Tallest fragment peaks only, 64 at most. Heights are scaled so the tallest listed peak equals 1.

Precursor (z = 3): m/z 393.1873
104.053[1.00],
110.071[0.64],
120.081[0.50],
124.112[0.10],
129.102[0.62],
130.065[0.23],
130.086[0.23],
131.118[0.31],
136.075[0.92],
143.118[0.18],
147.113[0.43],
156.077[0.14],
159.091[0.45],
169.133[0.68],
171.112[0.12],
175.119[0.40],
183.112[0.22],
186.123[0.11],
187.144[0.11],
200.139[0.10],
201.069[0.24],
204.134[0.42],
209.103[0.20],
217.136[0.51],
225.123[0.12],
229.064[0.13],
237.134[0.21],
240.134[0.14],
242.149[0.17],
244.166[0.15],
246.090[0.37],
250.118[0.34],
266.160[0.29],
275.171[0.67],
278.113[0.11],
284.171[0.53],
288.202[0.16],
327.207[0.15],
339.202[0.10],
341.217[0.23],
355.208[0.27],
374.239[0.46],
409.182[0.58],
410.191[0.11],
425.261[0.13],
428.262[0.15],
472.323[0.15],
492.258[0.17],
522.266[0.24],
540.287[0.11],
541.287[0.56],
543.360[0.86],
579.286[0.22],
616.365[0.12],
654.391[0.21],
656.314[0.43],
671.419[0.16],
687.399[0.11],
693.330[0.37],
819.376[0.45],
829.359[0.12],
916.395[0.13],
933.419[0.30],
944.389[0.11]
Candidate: IMNYDWAHK
Certainty: very strong
Explained intensity: 41%
Bonds covered: 7 of 8
Protein: Nascent polypeptide-associated complex subunit alpha, muscle-specific form-like isoform X1 (LOC116289450, A0A6P8H9N4)
Fragment assignments:
147.113: y1+
284.171: y2+
355.208: y3+
541.287: y4+
656.314: y5+
819.376: y6+
410.191: y6++
933.419: y7+
129.102: y1-H2O+
130.086: y1-NH3+
266.160: y2-H2O+
916.395: y7-NH3+
217.136: a2+
104.053: Imm-M
110.071: Imm-H
136.075: Imm-Y
159.091: Imm-W
Probably co-isolated: HVGDLGNIVAGK (3+), giving y2+ 204.134, b2+ 237.134, y3+ 275.171, y4+ 374.239, b4+ 409.182, b5+ 522.266, b6+ 579.286, b7+ 693.330

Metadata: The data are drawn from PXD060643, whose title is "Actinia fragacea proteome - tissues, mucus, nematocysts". Sample from Actinia fragacea. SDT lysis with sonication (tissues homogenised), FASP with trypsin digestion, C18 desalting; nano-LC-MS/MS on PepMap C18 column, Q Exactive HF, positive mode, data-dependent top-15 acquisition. Peptides were generated by digestion with trypsin. MS instrument: Q Exactive HF.